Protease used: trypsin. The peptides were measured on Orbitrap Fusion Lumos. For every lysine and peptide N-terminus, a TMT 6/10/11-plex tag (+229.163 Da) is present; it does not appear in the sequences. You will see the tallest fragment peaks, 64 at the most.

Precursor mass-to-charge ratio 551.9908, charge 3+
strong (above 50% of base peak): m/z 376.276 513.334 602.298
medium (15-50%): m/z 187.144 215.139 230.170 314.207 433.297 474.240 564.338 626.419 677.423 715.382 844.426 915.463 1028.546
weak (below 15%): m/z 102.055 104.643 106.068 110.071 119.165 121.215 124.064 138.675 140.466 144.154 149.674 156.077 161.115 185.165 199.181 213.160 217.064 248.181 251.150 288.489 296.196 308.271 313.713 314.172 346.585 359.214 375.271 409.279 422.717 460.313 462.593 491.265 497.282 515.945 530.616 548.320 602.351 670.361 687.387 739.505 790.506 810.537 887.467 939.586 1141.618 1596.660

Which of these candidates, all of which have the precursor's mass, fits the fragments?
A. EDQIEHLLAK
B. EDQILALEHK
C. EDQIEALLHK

C: EDQIEALLHK.

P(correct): 0.99
Peak assignments:
| m/z | ion |
|---|---|
| 102.055 | E immonium |
| 110.071 | H immonium |
| 230.170 | cleaved tag |
| 251.150 | internal LH |
| 313.713 | y3²⁺ |
| 314.172 | internal IEA |
| 359.214 | b1 |
| 376.276 | y1 |
| 474.240 | b2 |
| 513.334 | y2 |
| 602.298 | b3 |
| 626.419 | y3 |
| 687.387 | a4 |
| 715.382 | b4 |
| 739.505 | y4 |
| 810.537 | y5 |
| 844.426 | b5 |
| 887.467 | a6 |
| 915.463 | b6 |
| 939.586 | y6 |
| 1028.546 | b7 |